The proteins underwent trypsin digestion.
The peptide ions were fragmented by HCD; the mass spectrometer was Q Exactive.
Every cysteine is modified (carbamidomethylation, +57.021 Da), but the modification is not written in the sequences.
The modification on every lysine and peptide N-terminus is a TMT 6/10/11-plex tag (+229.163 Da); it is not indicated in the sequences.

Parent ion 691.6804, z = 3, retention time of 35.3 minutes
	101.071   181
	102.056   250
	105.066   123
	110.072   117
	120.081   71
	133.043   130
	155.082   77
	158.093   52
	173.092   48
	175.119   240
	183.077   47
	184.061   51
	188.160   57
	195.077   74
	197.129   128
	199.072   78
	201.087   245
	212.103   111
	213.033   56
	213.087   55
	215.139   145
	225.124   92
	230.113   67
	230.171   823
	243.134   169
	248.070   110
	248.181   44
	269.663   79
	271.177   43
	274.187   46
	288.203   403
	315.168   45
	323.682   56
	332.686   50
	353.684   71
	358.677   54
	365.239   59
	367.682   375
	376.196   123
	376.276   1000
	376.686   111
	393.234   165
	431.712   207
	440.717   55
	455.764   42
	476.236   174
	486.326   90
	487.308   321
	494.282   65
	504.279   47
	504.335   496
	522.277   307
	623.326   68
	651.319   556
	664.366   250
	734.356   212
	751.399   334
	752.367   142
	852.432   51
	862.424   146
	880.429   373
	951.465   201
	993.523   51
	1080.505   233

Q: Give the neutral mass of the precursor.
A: First m/z − 1.00728, then × 3: 2072.019 Da.

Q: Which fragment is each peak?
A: imm(Q) 101.071; imm(E) 102.056; imm(C(cam)) 133.043; internal-AE-28 173.092; internal-AE-18 183.077; internal-AE 201.087; internal-TQ-18 212.103; internal-EL-28 215.139; internal-EL-18 225.124; internal-TQ 230.113; intact tag 230.171; internal-EL 243.134; internal-SC 248.070; y3^2 332.686; a1 365.239; y1 376.276; b1 393.234; y2-18 486.326; y2-17 487.308; a2 494.282; y2 504.335; b2 522.277; a3 623.326; b3 651.319; y3 664.366; b4-18 734.356; y4 751.399; b4 752.367; a5 852.432; b5 880.429; b6 951.465; y6 993.523; b7 1080.505

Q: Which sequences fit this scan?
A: YEETQAELESCQK [98%]

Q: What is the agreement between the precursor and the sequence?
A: Taking 691.6785 as the calculated m/z, the error equals +2.7 ppm.

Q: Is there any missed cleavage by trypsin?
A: Zero missed sites.

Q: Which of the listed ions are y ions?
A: y1, y2, y3, y4 and y6.

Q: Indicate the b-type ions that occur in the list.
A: b1, b2, b3, b4, b5, b6 and b7.